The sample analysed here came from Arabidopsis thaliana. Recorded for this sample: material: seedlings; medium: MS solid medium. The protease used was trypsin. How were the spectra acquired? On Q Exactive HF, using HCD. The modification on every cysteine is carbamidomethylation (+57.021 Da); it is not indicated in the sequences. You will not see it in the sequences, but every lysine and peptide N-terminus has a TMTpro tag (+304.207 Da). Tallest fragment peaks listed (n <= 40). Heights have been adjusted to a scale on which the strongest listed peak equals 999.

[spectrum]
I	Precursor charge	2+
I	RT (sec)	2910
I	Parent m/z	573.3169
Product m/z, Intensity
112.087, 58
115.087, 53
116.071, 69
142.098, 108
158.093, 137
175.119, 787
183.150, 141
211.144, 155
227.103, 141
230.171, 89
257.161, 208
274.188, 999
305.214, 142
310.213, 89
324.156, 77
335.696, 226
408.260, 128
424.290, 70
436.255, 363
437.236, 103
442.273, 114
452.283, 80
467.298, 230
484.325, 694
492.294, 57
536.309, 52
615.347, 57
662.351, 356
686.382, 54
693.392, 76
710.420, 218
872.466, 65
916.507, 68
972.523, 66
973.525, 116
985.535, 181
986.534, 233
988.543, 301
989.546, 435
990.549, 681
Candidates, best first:
1. FYAADVR 95%
Molecular formula: C47[13C]7H81N11[15N]2O14
Theoretical neutral mass: 1144.6201 Da
Precursor neutral mass: 1144.619 Da
Fragment matches: 112.087 = imm. R-NH3; 158.093 = y(1)-NH3; 175.119 = y(1); 257.161 = y(2)-NH3; 274.188 = y(2); 305.214 = cleaved tag; 424.290 = a(1); 452.283 = b(1); 615.347 = b(2); 686.382 = b(3)